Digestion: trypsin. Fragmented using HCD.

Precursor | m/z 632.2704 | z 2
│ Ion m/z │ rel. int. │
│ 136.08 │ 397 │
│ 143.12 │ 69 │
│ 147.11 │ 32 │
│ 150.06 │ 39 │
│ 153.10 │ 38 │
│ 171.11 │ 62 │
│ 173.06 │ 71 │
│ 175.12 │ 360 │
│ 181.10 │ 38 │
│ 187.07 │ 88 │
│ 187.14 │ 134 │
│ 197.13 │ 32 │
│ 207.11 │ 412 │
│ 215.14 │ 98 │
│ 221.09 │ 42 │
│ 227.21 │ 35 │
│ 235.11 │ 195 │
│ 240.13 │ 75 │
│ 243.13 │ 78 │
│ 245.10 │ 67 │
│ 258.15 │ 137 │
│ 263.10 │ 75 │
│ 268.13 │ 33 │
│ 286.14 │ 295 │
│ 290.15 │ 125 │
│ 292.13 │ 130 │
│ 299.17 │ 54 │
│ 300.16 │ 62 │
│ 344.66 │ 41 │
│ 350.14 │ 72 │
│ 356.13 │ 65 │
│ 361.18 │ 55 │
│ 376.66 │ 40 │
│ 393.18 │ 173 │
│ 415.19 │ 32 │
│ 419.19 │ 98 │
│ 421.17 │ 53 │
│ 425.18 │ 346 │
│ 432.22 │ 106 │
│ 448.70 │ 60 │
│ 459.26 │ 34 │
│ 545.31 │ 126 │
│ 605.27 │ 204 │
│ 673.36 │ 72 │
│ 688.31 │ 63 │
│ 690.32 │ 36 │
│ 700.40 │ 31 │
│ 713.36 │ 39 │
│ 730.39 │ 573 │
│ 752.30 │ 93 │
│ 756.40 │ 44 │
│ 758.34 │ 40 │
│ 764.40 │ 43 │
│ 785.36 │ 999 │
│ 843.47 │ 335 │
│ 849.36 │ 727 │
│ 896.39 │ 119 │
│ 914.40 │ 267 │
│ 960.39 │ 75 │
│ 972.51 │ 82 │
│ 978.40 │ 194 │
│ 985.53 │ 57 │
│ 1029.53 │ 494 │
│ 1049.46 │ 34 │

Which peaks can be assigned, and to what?
175.12 is y1+, 290.15 is y2+, 419.19 is y3+, 605.27 is y4+, 752.30 is y5+, 376.66 is y5++, 849.36 is y6+, 425.18 is y6++, 978.40 is y7+, 173.06 is b2+, 286.14 is b3+, 415.19 is b4+, 688.31 is y5-CH4SO+, 344.66 is y5-CH4SO++, 785.36 is y6-CH4SO+, 393.18 is y6-CH4SO++, 914.40 is y7-CH4SO+, 960.39 is y7-H2O+, 268.13 is b3-H2O+, 258.15 is a3+, 300.16 is GIE internal

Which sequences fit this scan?
DGIEPM[Oxidation]WEDR
Match probability: 0.99

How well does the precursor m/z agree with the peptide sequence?
Calc. m/z 632.2692, error +2.0 ppm.